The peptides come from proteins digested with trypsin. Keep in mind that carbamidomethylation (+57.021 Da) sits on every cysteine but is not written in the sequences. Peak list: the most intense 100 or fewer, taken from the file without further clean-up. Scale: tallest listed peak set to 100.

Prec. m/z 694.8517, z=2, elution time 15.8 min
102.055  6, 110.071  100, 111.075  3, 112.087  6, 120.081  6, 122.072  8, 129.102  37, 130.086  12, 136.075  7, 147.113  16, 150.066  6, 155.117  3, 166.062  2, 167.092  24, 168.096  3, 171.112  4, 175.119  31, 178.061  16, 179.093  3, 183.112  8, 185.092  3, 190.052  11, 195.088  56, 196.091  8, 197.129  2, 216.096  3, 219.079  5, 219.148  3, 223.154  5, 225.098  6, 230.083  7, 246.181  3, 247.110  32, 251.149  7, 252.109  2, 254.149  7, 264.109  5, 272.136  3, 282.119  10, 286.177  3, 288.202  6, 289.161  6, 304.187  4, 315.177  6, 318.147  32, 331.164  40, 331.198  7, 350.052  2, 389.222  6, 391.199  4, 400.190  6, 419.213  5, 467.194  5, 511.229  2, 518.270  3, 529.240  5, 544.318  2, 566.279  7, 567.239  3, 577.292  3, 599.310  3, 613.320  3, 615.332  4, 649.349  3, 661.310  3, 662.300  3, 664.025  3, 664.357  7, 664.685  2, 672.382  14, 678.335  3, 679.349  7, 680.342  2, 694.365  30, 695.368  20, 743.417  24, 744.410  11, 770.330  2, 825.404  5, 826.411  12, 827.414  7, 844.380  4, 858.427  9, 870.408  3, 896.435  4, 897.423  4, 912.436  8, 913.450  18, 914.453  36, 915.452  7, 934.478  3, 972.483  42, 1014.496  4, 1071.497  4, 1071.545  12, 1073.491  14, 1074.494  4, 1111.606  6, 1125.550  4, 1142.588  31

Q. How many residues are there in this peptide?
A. Residue count: 14.

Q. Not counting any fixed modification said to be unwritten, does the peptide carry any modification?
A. Yes, the peptide is modified: oxidation on M2.

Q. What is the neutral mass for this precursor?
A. Subtract 1.00728 from the m/z and multiply the result by 2: 1387.689 Da.

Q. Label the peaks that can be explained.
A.
147.113: y1 +K
331.198: y3 +PS
544.318: y5 +GR
672.382: y7 +GA
743.417: y8 +A
972.483: y10 +ND
1071.545: y11 +V
1142.588: y12 +A
247.110: b2 +VM[+15.9949]
318.147: b3 +A
129.102: y1-H2O
130.086: y1-NH3
1125.550: y12-NH3
183.112: b2-CH4SO
254.149: b3-CH4SO
112.087: imm R-NH3

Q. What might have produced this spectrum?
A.
#1 VM[+15.9949]AVNDAGAGRPSK (99%)

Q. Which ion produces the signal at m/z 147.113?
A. The signal at m/z 147.113 is annotated y1: the last residue (K), charge 1+.

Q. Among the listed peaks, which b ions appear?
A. b2 and b3.

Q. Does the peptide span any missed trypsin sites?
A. None.